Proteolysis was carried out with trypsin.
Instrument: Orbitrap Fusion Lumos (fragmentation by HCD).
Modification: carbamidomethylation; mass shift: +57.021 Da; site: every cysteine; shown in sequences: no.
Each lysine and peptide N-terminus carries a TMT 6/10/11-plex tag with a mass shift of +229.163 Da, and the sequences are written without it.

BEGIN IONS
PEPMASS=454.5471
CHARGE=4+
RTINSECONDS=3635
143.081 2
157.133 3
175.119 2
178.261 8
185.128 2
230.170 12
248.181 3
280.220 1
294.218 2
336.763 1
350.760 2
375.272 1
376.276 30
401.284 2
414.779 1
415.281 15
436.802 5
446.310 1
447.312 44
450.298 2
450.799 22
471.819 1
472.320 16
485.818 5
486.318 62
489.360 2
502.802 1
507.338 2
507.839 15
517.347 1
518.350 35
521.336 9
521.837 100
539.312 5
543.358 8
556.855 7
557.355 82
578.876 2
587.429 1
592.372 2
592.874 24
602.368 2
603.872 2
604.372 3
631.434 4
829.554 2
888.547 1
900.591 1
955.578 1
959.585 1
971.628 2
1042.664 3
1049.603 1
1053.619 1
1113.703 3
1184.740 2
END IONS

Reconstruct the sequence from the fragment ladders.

Converting the precursor at m/z 454.5471 (4+) to neutral mass gives 1814.159 Da.

y ladder, read from the C-terminal end, beginning with water plus a proton (19.018):
y1 376.276: +357.258 = K(+229.16)
y2 447.312: +71.036 = A
y3 518.350: +71.038 = A
y4 631.434: +113.084 = L/I
From the last y ion up to MH+: 1183.73 = a gap, not read here

Stepping through the b ions from the N-terminus, beginning from a proton (1.007):
b1 587.429: +586.422 = K(+229.16) with the terminal +229.16
b3 829.554: +242.125 = a gap that fits E + L/I (order open)
b4 900.591: +71.037 = A
b5 971.628: +71.037 = A
b6 1042.664: +71.036 = A
b7 1113.703: +71.039 = A
b8 1184.740: +71.037 = A

What the steps support is K[242.125 Da]AAAAALAAK; they leave the rest open. L = Leu or Ile.

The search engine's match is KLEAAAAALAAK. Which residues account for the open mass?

242.125 Da is LE, whose residues add up to 242.127.
The peptide's calculated mass is 1814.160 Da.

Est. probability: 99%
Ions assigned:
143.08 → internal-AA
157.13 → internal-AL-CO
185.13 → internal-AL
230.17 → cleaved tag
294.22 → b(1)++
350.76 → b(2)++
376.28 → y(1)
415.28 → b(3)++
447.31 → y(2)
450.80 → b(4)++
486.32 → b(5)++
518.35 → y(3)
521.84 → b(6)++
557.36 → b(7)++
587.43 → b(1)
592.87 → b(8)++
631.43 → y(4)
829.55 → b(3)
900.59 → b(4)
971.63 → b(5)
1042.66 → b(6)
1113.70 → b(7)
1184.74 → b(8)